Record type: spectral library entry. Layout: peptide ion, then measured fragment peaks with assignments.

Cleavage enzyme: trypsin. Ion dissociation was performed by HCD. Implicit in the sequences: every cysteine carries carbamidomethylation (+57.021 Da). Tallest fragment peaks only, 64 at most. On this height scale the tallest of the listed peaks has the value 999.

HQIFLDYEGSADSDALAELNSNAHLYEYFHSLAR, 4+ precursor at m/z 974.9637
283.142	109	?
361.196	134	b3-H2O
376.186	109	internal FLD
379.209	274	b3
389.132	241	internal ADSD
446.275	191	y4
460.171	120	?
515.178	150	?
526.279	447	b4
583.333	213	y5
639.361	405	b5
677.350	218	?
730.406	183	y6
731.349	141	?
754.389	788	b6
776.421	238	?
779.826	137	?
808.398	180	?
837.380	192	?
889.480	193	?
893.457	322	y7
903.455	150	?
911.433	493	y15 2+
917.455	593	b7
938.402	131	?
967.977	423	y16 2+
968.475	620	y16 2+ 13C
988.566	187	?
1022.516	331	y8
1024.492	314	?
1032.496	529	y17 2+
1046.499	663	b8
1060.516	176	?
1068.023	999	y18 2+
1103.526	304	b9
1117.040	131	?
1117.600	269	?
1118.589	175	?
1124.562	367	y19 2+
1125.577	419	?
1126.094	177	?
1160.076	284	y20 2+
1161.099	253	?
1173.541	218	y31 3+
1185.571	609	y9
1191.555	169	?
1217.609	152	y21 2+
1218.094	241	?
1230.705	216	?
1261.608	386	b11
1298.656	430	y10
1299.663	449	y10 13C
1318.627	177	y23 2+
1319.131	351	y23 2+ 13C
1377.758	436	?
1419.716	189	?
1435.755	173	?
1436.706	257	?
1563.804	152	?
1649.692	165	b15
1650.736	164	?
2706.565	156	?
3410.148	160	?
3577.997	165	?
Confidence: 0.99